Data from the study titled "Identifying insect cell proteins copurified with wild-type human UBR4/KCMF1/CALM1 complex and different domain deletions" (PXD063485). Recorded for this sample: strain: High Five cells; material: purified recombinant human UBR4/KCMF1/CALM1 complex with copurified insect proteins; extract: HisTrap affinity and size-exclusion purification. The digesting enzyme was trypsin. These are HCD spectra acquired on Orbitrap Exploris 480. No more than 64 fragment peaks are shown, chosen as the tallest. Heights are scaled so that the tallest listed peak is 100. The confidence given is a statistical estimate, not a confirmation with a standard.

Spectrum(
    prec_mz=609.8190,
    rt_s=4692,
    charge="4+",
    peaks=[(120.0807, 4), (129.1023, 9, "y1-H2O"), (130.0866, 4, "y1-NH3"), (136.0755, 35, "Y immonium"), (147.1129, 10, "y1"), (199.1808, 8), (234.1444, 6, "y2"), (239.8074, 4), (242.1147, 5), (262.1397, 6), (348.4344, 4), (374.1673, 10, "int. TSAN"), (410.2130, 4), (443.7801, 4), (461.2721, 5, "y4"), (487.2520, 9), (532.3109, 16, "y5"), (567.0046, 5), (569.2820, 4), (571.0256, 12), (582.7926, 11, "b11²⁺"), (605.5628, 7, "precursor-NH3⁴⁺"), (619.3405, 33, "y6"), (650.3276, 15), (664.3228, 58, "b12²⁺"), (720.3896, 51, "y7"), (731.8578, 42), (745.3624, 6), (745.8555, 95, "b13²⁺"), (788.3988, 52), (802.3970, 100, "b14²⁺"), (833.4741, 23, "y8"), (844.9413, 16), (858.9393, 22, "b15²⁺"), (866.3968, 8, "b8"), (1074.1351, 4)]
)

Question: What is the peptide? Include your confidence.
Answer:
#1 SYTRVSGDRAAYYLLTSANISK (99%)